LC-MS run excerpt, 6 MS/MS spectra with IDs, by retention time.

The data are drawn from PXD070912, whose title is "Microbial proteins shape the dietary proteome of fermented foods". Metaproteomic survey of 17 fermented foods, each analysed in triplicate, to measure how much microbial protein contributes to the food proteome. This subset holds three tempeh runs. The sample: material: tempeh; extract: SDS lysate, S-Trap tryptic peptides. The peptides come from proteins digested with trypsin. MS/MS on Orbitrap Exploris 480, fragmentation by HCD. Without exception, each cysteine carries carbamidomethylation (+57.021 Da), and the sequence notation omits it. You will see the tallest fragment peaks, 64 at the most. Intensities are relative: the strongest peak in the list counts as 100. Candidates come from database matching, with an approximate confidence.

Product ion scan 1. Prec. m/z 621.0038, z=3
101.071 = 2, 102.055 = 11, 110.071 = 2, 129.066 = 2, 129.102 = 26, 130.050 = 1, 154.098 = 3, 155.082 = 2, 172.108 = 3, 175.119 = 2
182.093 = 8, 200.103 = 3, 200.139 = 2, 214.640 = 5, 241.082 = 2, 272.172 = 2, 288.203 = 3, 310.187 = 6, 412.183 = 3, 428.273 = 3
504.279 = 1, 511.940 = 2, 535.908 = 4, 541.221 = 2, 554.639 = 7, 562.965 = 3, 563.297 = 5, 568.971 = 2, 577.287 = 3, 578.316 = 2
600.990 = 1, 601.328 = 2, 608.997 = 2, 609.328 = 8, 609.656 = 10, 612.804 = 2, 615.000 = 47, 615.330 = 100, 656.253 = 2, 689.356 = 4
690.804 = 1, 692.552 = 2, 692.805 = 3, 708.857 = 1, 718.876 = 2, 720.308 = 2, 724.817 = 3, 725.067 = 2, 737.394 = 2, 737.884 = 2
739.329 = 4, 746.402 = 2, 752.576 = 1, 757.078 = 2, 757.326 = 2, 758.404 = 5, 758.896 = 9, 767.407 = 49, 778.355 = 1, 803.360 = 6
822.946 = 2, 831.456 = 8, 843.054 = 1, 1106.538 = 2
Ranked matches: {"QAKPAGRPFGGPPGDRPR": 0.90}
Chemical formula: C81H129N29O22; Calculated mass: 1859.9867 Da; Precursor mass error: +1.5 ppm; Cleavages seen: 7 of 17
Peak assignments: a1 = 101.071, internal AG = 129.066, internal GP = 155.082, a2 = 172.108, y1 = 175.119, b2-H2O = 182.093, b2 = 200.103, internal AK = 200.139, y3++ = 214.640, y2 = 272.172, b3-H2O = 310.187, y3 = 428.273, y15+++ = 511.940, y16+++ = 554.639, y17+++ = 578.316, prec-H2O+++ = 615.000, prec-NH3+++ = 615.330, b15-NH3++ = 708.857, y14++ = 718.876, y15-H2O++ = 758.404, y15-NH3++ = 758.896, y15++ = 767.407, y16-NH3++ = 822.946, y16++ = 831.456

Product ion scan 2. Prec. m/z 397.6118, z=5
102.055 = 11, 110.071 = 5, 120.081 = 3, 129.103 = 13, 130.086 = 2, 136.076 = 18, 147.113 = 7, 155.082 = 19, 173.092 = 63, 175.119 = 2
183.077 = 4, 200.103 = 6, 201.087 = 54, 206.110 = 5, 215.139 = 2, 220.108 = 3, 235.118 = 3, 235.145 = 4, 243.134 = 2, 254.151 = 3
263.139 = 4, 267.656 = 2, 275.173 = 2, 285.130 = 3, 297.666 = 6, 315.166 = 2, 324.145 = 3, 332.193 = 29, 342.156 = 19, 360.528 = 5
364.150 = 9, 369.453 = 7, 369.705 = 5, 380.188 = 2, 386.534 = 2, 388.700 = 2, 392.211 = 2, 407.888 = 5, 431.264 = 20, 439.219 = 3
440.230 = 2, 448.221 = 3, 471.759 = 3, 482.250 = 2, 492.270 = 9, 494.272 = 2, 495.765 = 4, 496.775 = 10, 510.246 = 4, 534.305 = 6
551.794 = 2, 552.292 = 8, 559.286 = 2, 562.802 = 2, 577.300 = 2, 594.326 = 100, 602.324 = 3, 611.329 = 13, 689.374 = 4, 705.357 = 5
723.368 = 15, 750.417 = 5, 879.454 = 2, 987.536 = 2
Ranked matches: {"HFGPAPGVPHSHTKPYVR": 0.99}
Chemical formula: C92H134N28O22; Calculated mass: 1983.0227 Da; Precursor mass error: -0.1 ppm; Cleavages seen: 9 of 17
Peak assignments: imm. H = 110.071, imm. F = 120.081, imm. Y = 136.076, y1 = 175.119, b4++ = 220.108, y4++ = 267.656, b3-H2O = 324.145, b3 = 342.156, y10+++ = 407.888, a5 = 482.250, y13+++ = 492.270, y8++ = 494.272, b5 = 510.246, y4 = 534.305, y9++ = 562.802, y10-H2O++ = 602.324, y10++ = 611.329, y12++ = 689.374, y8 = 987.536

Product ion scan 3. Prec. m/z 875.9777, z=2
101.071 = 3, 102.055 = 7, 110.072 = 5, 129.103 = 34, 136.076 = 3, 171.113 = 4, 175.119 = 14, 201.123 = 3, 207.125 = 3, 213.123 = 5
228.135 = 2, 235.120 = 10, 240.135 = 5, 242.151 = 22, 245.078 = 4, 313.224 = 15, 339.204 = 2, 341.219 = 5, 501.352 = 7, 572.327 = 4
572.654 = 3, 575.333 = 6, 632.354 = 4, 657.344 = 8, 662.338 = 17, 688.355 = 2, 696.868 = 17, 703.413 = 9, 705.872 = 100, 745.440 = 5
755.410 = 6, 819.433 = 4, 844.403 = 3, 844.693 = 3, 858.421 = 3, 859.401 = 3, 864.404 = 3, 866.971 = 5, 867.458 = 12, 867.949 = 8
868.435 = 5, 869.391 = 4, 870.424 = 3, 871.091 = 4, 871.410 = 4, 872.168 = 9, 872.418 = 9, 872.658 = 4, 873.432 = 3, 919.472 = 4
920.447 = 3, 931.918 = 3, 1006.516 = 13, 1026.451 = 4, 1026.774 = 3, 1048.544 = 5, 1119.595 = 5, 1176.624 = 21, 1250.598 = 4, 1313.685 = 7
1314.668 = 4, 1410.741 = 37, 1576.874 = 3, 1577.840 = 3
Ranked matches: {"IGAVPHGLSTDSDVVKR": 0.99}
Chemical formula: C75H127N23O25; Calculated mass: 1749.9373 Da; Precursor mass error: +2.0 ppm; Cleavages seen: 11 of 16
Peak assignments: imm. H = 110.072, b2 = 171.113, y1 = 175.119, internal LS = 201.123, internal PH-CO = 207.125, internal GAV = 228.135, internal PH = 235.120, b3 = 242.151, a4 = 313.224, b4 = 341.219, y4 = 501.352, b6 = 575.333, b7 = 632.354, y12++ = 657.344, y13-H2O++ = 696.868, y6 = 703.413, y13++ = 705.872, b8 = 745.440, y14++ = 755.410, y16++ = 819.433, prec-H2O++ = 866.971, prec-NH3++ = 867.458, y9 = 1006.516, b11 = 1048.544, y10 = 1119.595, y11 = 1176.624, b13 = 1250.598, y12 = 1313.685, y13 = 1410.741

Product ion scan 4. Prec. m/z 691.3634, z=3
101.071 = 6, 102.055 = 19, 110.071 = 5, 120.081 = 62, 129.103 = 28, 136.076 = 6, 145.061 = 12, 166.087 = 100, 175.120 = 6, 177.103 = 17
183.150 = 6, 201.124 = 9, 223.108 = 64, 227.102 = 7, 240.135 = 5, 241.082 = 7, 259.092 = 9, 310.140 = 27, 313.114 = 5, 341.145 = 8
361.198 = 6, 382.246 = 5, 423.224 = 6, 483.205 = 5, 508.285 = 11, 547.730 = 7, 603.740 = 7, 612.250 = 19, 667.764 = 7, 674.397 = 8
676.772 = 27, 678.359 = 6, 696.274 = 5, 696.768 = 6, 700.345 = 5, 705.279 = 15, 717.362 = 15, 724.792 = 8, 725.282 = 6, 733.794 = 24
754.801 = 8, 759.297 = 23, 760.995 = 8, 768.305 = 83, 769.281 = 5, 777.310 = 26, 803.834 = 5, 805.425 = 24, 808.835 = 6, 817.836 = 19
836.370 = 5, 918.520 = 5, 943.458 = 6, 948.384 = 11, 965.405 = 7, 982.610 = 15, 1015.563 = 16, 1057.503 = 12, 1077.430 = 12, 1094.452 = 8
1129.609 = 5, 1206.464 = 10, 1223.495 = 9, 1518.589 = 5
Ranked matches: {"KTMEINPENPIMEELRK": 0.90}
Chemical formula: C88H150N24O29S2; Calculated mass: 2071.0442 Da; Precursor mass error: +11.7 ppm; Cleavages seen: 4 of 16
Peak assignments: imm. E = 102.055, y1-H2O = 129.103, y8++ = 508.285, y11++ = 678.359, b6 = 717.362, y6 = 805.425, b8 = 943.458, y8 = 1015.563, b9 = 1057.503, y9 = 1129.609

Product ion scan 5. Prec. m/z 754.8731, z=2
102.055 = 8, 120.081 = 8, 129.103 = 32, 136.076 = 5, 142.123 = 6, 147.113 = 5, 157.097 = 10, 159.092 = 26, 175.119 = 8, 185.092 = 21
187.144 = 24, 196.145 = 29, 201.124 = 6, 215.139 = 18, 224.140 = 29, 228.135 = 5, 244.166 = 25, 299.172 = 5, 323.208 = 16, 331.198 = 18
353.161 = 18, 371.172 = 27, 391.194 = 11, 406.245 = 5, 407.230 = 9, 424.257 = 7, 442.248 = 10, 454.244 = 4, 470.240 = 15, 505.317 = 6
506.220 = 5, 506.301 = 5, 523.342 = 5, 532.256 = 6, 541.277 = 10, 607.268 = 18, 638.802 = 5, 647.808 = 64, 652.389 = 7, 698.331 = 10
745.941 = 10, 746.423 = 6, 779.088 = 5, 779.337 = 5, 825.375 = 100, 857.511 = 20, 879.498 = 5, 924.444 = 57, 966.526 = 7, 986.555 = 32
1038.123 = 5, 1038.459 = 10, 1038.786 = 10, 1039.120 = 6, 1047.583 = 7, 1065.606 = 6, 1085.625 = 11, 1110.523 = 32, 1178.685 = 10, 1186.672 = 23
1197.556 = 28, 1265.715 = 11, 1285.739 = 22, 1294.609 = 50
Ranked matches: {"ITPSWVAFTDSER": 0.99}
Chemical formula: C68H101N17O22; Calculated mass: 1507.7307 Da; Precursor mass error: +0.6 ppm; Cleavages seen: 10 of 12
Peak assignments: imm. E = 102.055, imm. F = 120.081, internal PS-CO = 157.097, imm. W = 159.092, y1 = 175.119, internal PS = 185.092, a2 = 187.144, b2 = 215.139, internal PSW-H2O = 353.161, internal PSW = 371.172, y3 = 391.194, internal PSWV = 470.240, y4 = 506.220, internal PSWVA = 541.277, y5 = 607.268, y11-H2O++ = 638.802, y11++ = 647.808, y12++ = 698.331, y7 = 825.375, y8 = 924.444, y9 = 1110.523, y10 = 1197.556, y11 = 1294.609

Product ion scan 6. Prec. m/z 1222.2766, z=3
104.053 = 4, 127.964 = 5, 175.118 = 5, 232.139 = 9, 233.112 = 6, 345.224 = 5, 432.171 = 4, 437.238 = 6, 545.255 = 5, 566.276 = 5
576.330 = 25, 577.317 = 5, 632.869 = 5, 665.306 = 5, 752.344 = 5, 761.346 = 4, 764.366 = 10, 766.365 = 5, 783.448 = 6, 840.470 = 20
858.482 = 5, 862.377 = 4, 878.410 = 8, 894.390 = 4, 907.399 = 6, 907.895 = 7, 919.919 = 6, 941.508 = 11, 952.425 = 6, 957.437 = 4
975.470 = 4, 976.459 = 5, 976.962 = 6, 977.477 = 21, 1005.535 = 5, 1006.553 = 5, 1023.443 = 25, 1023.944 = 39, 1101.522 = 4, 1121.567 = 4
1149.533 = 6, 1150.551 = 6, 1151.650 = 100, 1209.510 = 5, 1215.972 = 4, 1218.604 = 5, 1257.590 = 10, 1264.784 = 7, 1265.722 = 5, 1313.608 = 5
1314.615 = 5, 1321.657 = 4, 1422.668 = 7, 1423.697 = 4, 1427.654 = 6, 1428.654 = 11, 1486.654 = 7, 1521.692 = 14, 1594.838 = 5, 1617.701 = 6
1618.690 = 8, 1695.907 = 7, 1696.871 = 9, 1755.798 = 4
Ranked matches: {"HAGDLGNVNVGDDGTVSFTITDSQIPLTGPNNIIGR": 0.90}
Chemical formula: C156H250N46O56; Calculated mass: 3663.8129 Da; Precursor mass error: -1.3 ppm; Cleavages seen: 17 of 35
Peak assignments: y1 = 175.118, y2 = 232.139, y3 = 345.224, internal TDSQ = 432.171, y11++ = 576.330, y12++ = 632.869, b7 = 665.306, b16-H2O++ = 752.344, b16++ = 761.346, b8 = 764.366, y7 = 783.448, y8 = 840.470, b9 = 878.410, b19-H2O++ = 919.919, y9 = 941.508, b20-H2O++ = 976.459, b20-NH3++ = 976.962, b10 = 977.477, b12 = 1149.533, y11 = 1151.650, b25++ = 1257.590, b16 = 1521.692, y15 = 1594.838, y16 = 1695.907, b18 = 1755.798